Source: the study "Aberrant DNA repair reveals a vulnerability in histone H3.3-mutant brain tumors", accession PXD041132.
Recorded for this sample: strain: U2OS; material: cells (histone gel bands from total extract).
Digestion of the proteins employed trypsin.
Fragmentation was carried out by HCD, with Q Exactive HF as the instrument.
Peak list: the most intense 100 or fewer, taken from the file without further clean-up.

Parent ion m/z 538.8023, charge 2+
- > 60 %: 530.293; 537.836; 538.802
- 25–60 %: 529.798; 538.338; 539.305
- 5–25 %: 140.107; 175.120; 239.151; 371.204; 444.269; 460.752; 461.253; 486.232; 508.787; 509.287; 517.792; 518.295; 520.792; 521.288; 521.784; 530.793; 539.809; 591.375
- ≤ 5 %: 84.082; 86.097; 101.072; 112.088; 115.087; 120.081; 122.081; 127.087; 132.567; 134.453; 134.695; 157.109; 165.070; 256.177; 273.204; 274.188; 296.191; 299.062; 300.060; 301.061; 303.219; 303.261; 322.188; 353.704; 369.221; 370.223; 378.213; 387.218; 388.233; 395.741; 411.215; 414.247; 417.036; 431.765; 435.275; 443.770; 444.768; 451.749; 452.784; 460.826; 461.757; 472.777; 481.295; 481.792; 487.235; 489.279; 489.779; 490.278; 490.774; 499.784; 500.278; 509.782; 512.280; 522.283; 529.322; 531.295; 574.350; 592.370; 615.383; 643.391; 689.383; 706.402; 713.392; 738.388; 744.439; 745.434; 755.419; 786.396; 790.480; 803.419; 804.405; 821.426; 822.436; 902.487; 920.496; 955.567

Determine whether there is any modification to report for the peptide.
No reportable modification.

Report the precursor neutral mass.
The value is 1075.590 Da, the product of (m/z − 1.00728) and 2.

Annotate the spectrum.
175.120: y1 +R
322.188: y2 +F
591.375: y4 +LR
296.191: y4++
706.402: y5 +D
353.704: y5++
821.426: y6 +D
411.215: y6++
256.177: b2 +VR
371.204: b3 +D
486.232: b4 +D
755.419: b6 +LR
378.213: b6++
902.487: b7 +F
451.749: b7++
157.109: y1-H2O
574.350: y4-NH3
803.419: y6-H2O
804.405: y6-NH3
239.151: b2-NH3
738.388: b6-NH3
529.798: precursor-H2O++
530.293: precursor-NH3++
538.802: precursor++
86.097: L/I immonium
112.088: R-NH3 immonium
120.081: F immonium
487.235: b4 iso1
530.793: precursor-NH3++ iso1
531.295: precursor-NH3++ iso2
539.305: precursor++ iso1
539.809: precursor++ iso2
822.436: y6 iso1

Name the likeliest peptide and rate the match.
VRDDLRFR - strong

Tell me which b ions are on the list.
b2, b3, b4, b6 and b7.

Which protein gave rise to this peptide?
Adenylosuccinate lyase (ADSL, P30566), residues 189 to 196.

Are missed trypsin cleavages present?
The peptide has 2, after R2 and R6.

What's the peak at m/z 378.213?
It is b6++ at m/z 378.213: the first 6 residues (VRDDLR), charge 2+.